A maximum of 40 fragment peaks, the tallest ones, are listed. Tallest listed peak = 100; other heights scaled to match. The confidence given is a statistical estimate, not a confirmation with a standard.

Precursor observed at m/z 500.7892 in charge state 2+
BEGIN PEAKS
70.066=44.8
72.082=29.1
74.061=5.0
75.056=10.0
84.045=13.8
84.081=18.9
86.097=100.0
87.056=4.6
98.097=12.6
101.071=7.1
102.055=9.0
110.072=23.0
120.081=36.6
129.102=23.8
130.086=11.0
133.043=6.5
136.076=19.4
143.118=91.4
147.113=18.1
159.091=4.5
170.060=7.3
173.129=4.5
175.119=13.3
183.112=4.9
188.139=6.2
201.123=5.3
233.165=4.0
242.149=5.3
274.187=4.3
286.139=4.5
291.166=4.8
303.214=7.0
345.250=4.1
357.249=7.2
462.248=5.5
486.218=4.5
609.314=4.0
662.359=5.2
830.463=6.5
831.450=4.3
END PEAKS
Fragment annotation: 86.097 [immonium L/I] | 143.118 [a1] | 72.082 [immonium V] | 129.102 [y1-18] | 84.081 [immonium K-17] | 147.113 [y1] | 84.045 [immonium E-18] | 130.086 [y1-17] | 102.055 [immonium E] | 101.071 [immonium Q] | 830.463 [y7] | 242.149 [int LQ] | 286.139 [b2] | 486.218 [int DELQ] | 345.250 [y3]
Possible peptides:
1. (+57.02)-IDELQVVK	tentative
Neutral mass: 999.564 Da

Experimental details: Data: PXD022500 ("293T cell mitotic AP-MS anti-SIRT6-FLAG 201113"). Species of origin: Homo sapiens. Experimental condition: strain: HEK293T; material: cells; treatment: paclitaxel (mitotic arrest); time: mitosis; medium: DMEM with 10% fetal bovine serum; extract: anti-FLAG immunoprecipitation, in-gel digest. Digestion enzyme: trypsin. Note that the data were acquired on Q Exactive HF with HCD fragmentation.